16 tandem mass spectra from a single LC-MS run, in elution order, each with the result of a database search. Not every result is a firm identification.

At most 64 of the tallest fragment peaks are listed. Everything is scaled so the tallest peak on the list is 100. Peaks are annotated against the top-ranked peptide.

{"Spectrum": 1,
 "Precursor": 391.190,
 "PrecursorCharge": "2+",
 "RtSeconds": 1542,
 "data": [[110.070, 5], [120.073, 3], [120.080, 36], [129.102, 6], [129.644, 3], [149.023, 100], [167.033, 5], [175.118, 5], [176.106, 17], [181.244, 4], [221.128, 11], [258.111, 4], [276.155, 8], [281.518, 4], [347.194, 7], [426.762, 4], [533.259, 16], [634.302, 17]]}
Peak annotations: 276.155 -> y2 +EK | 347.194 -> y3 +A | 533.259 -> y5 +GE | 634.302 -> y6 +T | 129.102 -> y1-H2O | 221.128 -> a2 | 258.111 -> internal GEA | 120.080 -> immonium F
Top hit: FTGEAEK, probability 0.85
Mods: none
Molecular formula: C34H52N8O13
Calculated monoisotopic mass: 780.3654 Da
Bond coverage: 4 of 6

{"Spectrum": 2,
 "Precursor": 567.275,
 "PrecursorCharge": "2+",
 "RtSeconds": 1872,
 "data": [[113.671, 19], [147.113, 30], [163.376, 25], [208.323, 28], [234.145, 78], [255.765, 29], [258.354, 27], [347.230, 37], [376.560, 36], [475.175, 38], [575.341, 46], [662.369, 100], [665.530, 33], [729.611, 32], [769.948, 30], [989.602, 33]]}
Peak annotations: 147.113 -> y1 +K | 234.145 -> y2 +S | 347.230 -> y3 +I | 575.341 -> y5 +EV | 662.369 -> y6 +S
Top hit: GGDNQSEVISK, probability 0.95
Mods: none
Molecular formula: C45H76N14O20
Calculated monoisotopic mass: 1132.5360 Da
Bond coverage: 5 of 10

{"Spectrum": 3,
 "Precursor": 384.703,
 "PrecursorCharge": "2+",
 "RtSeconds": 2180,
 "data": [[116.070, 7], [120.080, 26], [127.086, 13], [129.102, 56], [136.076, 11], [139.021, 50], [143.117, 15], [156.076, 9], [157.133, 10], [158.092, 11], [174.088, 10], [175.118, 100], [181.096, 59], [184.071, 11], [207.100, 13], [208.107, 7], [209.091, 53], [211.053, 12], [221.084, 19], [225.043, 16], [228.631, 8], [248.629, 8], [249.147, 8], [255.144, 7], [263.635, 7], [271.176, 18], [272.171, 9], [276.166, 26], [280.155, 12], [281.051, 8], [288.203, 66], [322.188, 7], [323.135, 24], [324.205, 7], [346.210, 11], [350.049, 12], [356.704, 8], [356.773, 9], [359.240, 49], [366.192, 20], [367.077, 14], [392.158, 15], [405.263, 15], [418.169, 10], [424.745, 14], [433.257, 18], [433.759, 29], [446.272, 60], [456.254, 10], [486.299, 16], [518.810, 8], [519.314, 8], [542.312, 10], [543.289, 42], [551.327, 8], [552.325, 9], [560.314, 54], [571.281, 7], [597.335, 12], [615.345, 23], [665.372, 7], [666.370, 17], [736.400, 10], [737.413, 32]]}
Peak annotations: 175.118 -> y1 +R | 288.203 -> y2 +I | 359.240 -> y3 +A | 446.272 -> y4 +S | 560.314 -> y5 +N | 209.091 -> b2 +[-17.0265]-QP | 323.135 -> b3 +N | 158.092 -> y1-NH3 | 271.176 -> y2-NH3 | 543.289 -> y5-NH3 | 392.158 -> b4-H2O | 181.096 -> a2
Top hit: [-17.0265]-QPNSAIR, probability 0.99
Mods: cyclisation to pyroglutamate on the N-terminus
Molecular formula: C32H53N11O11
Calculated monoisotopic mass: 767.3926 Da
Bond coverage: 5 of 6

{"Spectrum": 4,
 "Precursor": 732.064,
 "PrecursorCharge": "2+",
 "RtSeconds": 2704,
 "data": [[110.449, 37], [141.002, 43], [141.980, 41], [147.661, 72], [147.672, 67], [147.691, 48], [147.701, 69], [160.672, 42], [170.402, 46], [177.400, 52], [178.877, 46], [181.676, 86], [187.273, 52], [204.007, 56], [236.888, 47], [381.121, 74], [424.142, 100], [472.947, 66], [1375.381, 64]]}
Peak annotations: none
Top hit: unassigned

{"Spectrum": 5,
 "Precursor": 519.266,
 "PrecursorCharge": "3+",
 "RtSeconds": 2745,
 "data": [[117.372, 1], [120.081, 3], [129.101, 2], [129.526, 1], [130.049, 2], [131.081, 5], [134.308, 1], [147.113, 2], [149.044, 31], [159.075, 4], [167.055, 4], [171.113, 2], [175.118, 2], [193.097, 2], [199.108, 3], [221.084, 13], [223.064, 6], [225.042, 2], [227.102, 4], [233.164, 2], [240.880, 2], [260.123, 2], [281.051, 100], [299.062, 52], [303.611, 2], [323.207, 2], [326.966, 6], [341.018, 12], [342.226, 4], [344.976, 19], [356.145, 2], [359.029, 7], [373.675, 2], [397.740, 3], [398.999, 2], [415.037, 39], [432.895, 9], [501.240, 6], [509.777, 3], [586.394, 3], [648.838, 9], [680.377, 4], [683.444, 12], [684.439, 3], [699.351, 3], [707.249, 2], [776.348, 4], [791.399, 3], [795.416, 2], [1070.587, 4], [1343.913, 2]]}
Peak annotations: 147.113 -> y1 +K | 586.394 -> y5 | 683.444 -> y6 +P | 342.226 -> y6^2 | 1070.587 -> y9 +EEE | 648.838 -> y11^2 +PE | 432.895 -> y11^3 | 699.351 -> y12^2 +T | 159.075 -> b2 +SA | 260.123 -> b3 +T | 129.101 -> y1-H2O | 397.740 -> y7-H2O^2 | 131.081 -> a2
Top hit: SATPEEEEPPKLTK, probability 0.90
Mods: none
Molecular formula: C67H110N16O26
Calculated monoisotopic mass: 1554.7777 Da
Bond coverage: 6 of 13

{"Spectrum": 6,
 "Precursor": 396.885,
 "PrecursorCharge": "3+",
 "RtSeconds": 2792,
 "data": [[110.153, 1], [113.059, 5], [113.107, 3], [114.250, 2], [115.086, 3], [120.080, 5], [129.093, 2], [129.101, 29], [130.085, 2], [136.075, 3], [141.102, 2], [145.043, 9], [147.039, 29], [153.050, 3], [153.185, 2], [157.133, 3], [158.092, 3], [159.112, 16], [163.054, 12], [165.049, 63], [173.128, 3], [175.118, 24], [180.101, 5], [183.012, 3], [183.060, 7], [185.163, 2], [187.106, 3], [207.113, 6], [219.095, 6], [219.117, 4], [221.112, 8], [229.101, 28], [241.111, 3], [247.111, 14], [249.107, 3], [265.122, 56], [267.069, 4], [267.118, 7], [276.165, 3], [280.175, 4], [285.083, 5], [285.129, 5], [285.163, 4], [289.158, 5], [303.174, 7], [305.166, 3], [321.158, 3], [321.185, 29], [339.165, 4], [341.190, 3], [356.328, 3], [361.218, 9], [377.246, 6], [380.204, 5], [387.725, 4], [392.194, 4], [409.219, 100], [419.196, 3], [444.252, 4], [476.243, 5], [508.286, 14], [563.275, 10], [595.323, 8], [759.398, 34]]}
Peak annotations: 175.118 -> y1 +R | 361.218 -> y3 +VS | 476.243 -> y4 +D | 563.275 -> y5 +S | 759.398 -> y7 +PV | 380.204 -> y7^2 | 444.252 -> y8^2 +K | 158.092 -> y1-NH3 | 207.113 -> b4-NH3^2
Top hit: LGMKPVSDVSR, probability 0.90
Mods: none
Molecular formula: C50H89N15O16S
Calculated monoisotopic mass: 1187.6332 Da
Bond coverage: 6 of 10

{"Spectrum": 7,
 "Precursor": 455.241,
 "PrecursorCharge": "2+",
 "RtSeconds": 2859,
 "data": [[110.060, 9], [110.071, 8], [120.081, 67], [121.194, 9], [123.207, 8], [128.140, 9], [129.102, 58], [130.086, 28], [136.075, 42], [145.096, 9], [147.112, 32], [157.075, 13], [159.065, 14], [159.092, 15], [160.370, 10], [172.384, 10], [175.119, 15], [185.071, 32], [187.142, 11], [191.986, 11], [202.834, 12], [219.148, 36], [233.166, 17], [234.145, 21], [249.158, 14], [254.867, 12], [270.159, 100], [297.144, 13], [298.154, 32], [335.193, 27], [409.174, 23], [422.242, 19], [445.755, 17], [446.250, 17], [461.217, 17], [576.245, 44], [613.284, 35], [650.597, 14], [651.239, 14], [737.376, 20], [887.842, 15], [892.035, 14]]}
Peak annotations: none
Top hit: no reliable match

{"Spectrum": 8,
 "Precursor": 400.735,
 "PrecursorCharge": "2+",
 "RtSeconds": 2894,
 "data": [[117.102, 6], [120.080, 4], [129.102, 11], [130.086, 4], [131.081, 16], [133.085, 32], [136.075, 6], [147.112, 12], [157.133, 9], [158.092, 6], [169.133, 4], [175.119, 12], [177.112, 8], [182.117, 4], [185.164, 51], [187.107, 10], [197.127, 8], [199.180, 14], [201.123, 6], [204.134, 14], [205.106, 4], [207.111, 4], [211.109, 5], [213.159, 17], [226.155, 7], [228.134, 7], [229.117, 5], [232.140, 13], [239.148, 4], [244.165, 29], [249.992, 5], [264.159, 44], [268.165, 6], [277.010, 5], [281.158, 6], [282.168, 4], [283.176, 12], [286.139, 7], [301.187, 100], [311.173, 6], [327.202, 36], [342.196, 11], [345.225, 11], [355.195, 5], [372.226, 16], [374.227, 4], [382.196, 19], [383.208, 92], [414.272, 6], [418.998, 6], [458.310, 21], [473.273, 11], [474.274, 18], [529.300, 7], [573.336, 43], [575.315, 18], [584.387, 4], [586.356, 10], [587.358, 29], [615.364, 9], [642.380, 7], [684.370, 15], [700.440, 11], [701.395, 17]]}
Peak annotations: 175.119 -> y1 +R | 232.140 -> y2 +G | 345.225 -> y3 +L | 458.310 -> y4 +L | 573.336 -> y5 +D | 701.395 -> y6 +Q | 228.134 -> b2 +VQ | 158.092 -> y1-NH3 | 684.370 -> y6-NH3 | 342.196 -> y6-H2O^2 | 211.109 -> b2-NH3
Top hit: VQDLLGR, probability 0.95
Mods: none
Molecular formula: C34H61N11O11
Calculated monoisotopic mass: 799.4552 Da
Bond coverage: 6 of 6
Probable co-eluting peptide: VIITAPGK, charge 2, m/z 399.76; its peaks: 147.112 -> y1 | 204.134 -> y2 | 213.159 -> b2 | 301.187 -> y3 | 372.226 -> y4 | 473.273 -> y5 | 586.356 -> y6

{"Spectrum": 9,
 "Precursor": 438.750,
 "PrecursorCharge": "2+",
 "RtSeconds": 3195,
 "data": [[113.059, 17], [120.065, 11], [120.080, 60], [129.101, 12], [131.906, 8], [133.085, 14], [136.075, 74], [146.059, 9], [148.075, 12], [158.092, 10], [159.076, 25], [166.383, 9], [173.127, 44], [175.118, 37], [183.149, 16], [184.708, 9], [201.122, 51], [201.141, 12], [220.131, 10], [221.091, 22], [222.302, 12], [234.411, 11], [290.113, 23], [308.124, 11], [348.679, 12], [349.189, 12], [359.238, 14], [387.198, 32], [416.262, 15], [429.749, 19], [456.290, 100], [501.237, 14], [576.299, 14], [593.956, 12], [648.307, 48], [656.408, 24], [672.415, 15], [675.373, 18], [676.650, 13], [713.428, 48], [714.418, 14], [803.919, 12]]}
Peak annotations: 175.118 -> y1 +R | 359.238 -> y3 +IA | 456.290 -> y4 +P | 656.408 -> y6 +SI | 713.428 -> y7 +G | 221.091 -> b2 +YG | 308.124 -> b3 +S | 158.092 -> y1-NH3 | 290.113 -> b3-H2O | 429.749 -> prec-H2O^2 | 173.127 -> internal SI-CO | 201.122 -> internal SI | 136.075 -> immonium Y
Top hit: YGSIPIAR, probability 0.99
Mods: none
Molecular formula: C40H65N11O11
Calculated monoisotopic mass: 875.4865 Da
Bond coverage: 6 of 7

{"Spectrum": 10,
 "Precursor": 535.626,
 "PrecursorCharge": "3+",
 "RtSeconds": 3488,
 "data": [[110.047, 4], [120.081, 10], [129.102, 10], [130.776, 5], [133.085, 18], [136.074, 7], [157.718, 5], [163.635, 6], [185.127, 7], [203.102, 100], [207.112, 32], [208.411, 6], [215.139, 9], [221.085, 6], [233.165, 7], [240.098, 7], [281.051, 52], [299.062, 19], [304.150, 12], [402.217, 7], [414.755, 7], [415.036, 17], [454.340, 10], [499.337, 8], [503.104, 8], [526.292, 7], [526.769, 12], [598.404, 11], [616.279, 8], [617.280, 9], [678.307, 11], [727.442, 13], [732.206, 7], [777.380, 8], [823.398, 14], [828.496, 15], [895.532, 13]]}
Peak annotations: 499.337 -> y4 | 598.404 -> y5 +V | 727.442 -> y6 +E | 828.496 -> y7 +T | 414.755 -> y7^2 | 678.307 -> b6 | 777.380 -> b7 +V | 129.102 -> y1-H2O | 120.081 -> immonium F
Top hit: KFDGETVTEVVRPK, probability 0.90
Mods: none
Molecular formula: C71H117N19O23
Calculated monoisotopic mass: 1603.8570 Da
Bond coverage: 5 of 13

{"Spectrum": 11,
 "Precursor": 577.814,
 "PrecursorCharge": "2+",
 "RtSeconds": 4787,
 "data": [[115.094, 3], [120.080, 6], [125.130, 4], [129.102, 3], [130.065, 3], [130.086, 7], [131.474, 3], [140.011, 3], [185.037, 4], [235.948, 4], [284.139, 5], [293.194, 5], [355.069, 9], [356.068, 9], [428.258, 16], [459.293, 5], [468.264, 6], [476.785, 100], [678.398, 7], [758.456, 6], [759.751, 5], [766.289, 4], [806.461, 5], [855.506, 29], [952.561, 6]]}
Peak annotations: 459.293 -> y4 | 758.456 -> y6 +WI | 855.506 -> y7 +P | 428.258 -> y7^2 | 952.561 -> y8 +P | 476.785 -> y8^2 | 129.102 -> y1-H2O | 130.086 -> y1-NH3 | 284.139 -> internal PW | 468.264 -> internal PWIA | 678.398 -> internal PPWIAI
Top hit: DSPPWIAIQK, probability 0.90
Mods: none
Molecular formula: C54H83N13O15
Calculated monoisotopic mass: 1153.6132 Da
Bond coverage: 4 of 9

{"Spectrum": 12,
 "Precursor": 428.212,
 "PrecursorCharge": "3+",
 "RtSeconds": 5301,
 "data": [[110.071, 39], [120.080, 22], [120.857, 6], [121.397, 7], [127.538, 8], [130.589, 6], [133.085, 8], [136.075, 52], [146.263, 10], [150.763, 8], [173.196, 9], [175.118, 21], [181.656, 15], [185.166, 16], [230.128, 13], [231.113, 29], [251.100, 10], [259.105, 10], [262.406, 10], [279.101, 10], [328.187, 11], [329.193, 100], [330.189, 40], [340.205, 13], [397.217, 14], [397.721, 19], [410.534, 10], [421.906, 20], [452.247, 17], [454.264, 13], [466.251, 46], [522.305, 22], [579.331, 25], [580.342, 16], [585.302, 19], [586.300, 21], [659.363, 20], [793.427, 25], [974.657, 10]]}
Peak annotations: 175.118 -> y1 +R | 522.305 -> y4 +SLF | 659.363 -> y5 +H | 330.189 -> y5^2 | 452.247 -> y7^2 +PF | 279.101 -> b2 +YD | 251.100 -> a2 | 110.071 -> immonium H | 120.080 -> immonium F | 136.075 -> immonium Y
Top hit: YDTPFHSLFR, probability 0.85
Mods: none
Molecular formula: C61H83N15O16
Calculated monoisotopic mass: 1281.6142 Da
Bond coverage: 5 of 9

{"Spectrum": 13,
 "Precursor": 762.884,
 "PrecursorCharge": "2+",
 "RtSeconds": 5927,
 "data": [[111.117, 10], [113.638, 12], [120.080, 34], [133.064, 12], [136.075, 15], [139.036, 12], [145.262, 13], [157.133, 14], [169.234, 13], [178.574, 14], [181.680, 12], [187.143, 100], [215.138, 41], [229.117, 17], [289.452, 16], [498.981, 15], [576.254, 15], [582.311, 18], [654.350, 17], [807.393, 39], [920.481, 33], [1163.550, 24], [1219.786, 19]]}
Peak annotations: 807.393 -> y7 | 920.481 -> y8 +L | 1163.550 -> y10 +NE | 215.138 -> b2 +TL | 187.143 -> a2 | 229.117 -> internal EV | 120.080 -> immonium F
Top hit: TLFNELEVVEGM[+15.9949]K, probability 0.85
Mods: oxidation on M12
Molecular formula: C67H109N15O23S
Calculated monoisotopic mass: 1523.7541 Da
Bond coverage: 4 of 12

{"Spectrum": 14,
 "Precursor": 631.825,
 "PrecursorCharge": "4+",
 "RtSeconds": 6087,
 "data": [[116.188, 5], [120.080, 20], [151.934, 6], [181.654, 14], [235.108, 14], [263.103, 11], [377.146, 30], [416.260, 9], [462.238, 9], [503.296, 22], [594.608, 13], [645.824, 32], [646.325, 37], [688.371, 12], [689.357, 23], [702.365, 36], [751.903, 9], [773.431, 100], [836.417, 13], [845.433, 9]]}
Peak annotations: 416.260 -> y4 | 503.296 -> y5 +S | 689.357 -> y7 +GE | 836.417 -> y8 +F | 645.824 -> b11^2 | 702.365 -> b12^2 +I | 751.903 -> b13^2 +V | 120.080 -> immonium F | 646.325 -> b11^2 M+1
Top hit: VLHDPIRETDNIVADFGESAIGR, probability 0.90
Mods: none
Molecular formula: C109H174N32O37
Calculated monoisotopic mass: 2523.2718 Da
Bond coverage: 7 of 22

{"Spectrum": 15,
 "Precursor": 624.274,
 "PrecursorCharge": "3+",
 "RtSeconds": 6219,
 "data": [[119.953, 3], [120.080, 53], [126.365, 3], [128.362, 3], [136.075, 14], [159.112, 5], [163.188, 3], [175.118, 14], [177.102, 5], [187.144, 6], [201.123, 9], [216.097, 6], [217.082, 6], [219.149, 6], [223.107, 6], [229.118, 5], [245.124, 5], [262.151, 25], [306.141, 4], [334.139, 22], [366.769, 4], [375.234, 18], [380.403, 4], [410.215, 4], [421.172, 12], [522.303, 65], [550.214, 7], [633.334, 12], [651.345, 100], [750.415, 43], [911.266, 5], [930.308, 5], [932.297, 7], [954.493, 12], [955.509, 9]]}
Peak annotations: none
Top hit: unassigned

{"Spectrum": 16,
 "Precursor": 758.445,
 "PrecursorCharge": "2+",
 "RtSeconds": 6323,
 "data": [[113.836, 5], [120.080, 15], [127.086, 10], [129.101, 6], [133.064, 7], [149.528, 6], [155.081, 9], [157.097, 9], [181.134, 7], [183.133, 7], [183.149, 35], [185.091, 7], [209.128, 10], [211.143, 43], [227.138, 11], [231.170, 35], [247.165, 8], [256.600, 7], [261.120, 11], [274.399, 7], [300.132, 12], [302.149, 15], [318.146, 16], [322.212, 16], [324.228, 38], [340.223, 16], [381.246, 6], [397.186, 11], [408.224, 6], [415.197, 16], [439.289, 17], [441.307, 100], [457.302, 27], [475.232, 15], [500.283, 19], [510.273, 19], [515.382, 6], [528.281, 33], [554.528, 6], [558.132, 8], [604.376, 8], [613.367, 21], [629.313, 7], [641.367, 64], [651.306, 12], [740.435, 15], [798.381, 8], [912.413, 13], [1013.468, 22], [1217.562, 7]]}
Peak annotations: none
Top hit: no confident match

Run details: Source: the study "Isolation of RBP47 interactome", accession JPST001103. The sample was taken from Arabidopsis thaliana. Sample details: material: leaf; extract: anti-GFP immunoprecipitate, on-bead tryptic digest. Digested with trypsin. The data come from LTQ Orbitrap.